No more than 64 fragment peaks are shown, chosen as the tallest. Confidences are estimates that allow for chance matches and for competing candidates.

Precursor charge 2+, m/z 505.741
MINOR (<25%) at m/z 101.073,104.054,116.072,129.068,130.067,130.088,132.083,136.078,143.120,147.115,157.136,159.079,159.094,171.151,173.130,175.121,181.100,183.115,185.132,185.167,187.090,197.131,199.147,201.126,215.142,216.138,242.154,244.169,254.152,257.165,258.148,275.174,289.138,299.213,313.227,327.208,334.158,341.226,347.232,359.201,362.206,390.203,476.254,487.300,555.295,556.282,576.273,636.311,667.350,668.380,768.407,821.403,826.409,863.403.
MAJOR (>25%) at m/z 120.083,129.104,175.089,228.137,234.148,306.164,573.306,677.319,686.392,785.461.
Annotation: 101.073 Q immonium; 120.083 F immonium; 129.104 y1-H2O; 130.088 y1-NH3; 147.115 y1; 159.094 W immonium; 257.165 y2-H2O; 258.148 y2-NH3; 275.174 y2; 306.164 a2; 334.158 b2; 390.203 y3; 576.273 y5; 677.319 y6; 863.403 y7
Assignment: FWTADDQK
ID confidence: almost certain, 99%
PTMs: none
Theoretical neutral mass: 1009.4505 Da
Explained intensity: 31%
Cleavages seen: 6 of 7
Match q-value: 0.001
Residues whose order the peaks leave open: A4-D5

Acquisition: Sample conditions: material: bacterial cells; medium: meat simulation medium; time: exponential growth phase. Proteins were digested with trypsin. These are HCD spectra acquired on Q Exactive HF-X.